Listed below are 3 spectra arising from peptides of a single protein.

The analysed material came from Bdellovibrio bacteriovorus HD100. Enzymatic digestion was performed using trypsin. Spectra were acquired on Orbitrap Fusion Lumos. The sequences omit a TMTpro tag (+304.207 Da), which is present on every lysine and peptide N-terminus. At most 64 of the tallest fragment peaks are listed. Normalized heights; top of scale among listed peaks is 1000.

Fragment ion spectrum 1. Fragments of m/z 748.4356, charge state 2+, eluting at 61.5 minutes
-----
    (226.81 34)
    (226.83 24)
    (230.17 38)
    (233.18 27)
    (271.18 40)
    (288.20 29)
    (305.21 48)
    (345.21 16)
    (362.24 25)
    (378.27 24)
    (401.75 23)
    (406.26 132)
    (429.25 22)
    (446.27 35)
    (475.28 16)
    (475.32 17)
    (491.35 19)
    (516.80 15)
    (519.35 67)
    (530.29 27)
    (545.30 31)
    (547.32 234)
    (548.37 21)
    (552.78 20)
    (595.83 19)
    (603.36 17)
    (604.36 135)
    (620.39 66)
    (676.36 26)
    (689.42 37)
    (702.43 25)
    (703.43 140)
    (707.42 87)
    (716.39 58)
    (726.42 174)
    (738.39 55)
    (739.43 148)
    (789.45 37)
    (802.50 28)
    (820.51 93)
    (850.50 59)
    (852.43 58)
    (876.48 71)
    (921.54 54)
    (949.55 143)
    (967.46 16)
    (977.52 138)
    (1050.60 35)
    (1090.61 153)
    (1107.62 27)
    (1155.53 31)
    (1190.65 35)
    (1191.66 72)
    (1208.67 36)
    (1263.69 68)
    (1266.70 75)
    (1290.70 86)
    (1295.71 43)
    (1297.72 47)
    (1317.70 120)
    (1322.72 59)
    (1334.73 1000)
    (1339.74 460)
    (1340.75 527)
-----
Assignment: TITSLETGTIR (confidence 0.99)
Peak annotations: y2-NH3 = 271.18; y2 = 288.20; cleaved tag = 305.21; a1 = 378.27; b1 = 406.26; y4-NH3 = 429.25; y4 = 446.27; a2 = 491.35; b2 = 519.35; y5-NH3 = 530.29; y5 = 547.32; b3 = 620.39; y6 = 676.36; b4-H2O = 689.42; b4 = 707.42; precursor-H2O^2 = 739.43; y7 = 789.45; b5-H2O = 802.50; b5 = 820.51; y8 = 876.48; b6 = 949.55; y9 = 977.52; b7 = 1050.60; y10 = 1090.61; b8 = 1107.62; b9-H2O = 1190.65; b9 = 1208.67

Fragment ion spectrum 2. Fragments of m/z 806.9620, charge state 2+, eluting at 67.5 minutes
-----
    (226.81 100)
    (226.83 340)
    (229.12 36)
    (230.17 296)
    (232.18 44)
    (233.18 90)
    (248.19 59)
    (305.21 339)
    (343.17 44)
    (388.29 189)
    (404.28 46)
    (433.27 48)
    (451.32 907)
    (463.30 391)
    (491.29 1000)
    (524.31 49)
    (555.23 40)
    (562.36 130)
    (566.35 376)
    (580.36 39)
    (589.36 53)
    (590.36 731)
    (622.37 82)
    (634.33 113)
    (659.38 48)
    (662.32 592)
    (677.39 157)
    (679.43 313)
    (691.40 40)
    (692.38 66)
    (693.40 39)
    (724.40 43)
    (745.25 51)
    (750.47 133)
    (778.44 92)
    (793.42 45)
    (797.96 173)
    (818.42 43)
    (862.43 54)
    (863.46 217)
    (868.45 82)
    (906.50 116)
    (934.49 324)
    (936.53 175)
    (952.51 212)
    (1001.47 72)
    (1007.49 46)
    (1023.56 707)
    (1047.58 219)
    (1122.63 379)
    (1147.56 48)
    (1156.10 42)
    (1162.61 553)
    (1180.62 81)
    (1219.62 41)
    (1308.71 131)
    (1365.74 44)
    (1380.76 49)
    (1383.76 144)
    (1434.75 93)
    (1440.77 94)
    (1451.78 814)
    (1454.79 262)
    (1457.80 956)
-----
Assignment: WVSEGALDK (confidence 0.99)
Peak annotations: internal LD = 229.12; cleaved tag = 305.21; y1 = 451.32; a1 = 463.30; b1 = 491.29; a2 = 562.36; y2 = 566.35; b2 = 590.36; b3-H2O = 659.38; b3 = 677.39; y3 = 679.43; y4 = 750.47; precursor-H2O^2 = 797.96; b5 = 863.46; a6 = 906.50; b6 = 934.49; y6 = 936.53; y7 = 1023.56; b7 = 1047.58; y8 = 1122.63; b8 = 1162.61

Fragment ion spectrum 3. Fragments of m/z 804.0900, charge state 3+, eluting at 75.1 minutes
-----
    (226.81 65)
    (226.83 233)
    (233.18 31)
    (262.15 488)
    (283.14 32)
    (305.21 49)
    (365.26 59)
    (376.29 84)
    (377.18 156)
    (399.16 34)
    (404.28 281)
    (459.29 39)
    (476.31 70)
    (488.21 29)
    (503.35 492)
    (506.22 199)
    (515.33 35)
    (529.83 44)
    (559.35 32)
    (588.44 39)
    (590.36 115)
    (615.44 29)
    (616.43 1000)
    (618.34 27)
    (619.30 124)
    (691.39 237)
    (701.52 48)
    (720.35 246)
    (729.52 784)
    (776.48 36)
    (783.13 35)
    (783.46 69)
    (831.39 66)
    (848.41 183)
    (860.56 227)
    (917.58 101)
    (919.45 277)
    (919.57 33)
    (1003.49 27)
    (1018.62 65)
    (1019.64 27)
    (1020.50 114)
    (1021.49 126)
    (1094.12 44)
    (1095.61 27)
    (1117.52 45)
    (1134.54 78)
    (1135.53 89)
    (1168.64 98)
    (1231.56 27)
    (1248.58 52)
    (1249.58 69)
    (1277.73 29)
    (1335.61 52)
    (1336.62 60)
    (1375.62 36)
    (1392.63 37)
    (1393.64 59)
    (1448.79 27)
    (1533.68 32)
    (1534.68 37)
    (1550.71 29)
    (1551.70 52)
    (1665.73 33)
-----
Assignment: VVLIMGTGSNNTAQTIEDSR (confidence 0.99)
Peak annotations: y2 = 262.15; cleaved tag = 305.21; a1 = 376.29; y3 = 377.18; b1 = 404.28; y4-H2O = 488.21; b2 = 503.35; y4 = 506.22; a3 = 588.44; b3 = 616.43; y5 = 619.30; a4 = 701.52; y6 = 720.35; b4 = 729.52; y7-NH3 = 831.39; y7 = 848.41; b5 = 860.56; b6 = 917.58; y8 = 919.45; y9 = 1020.50; y9 M+1 = 1021.49; y10-NH3 = 1117.52; y10 = 1134.54; y11-NH3 = 1231.56; y11 = 1248.58; y11 M+1 = 1249.58; y12 = 1335.61; y12 M+1 = 1336.62; y13-NH3 = 1375.62; y13 = 1392.63; y13 M+1 = 1393.64; y15-NH3 = 1533.68; y15-NH3 M+1 = 1534.68; y15 = 1550.71

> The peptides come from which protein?
4-hydroxy-tetrahydrodipicolinate synthase (dapA, Q6MRM9).

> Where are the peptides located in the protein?
VVLIMGTGSNNTAQTIEDSR (72-91), TITSLETGTIR (140-150), WVSEGALDK (221-229).

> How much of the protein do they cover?
The protein has 293 residues and they cover 40 of them (14%).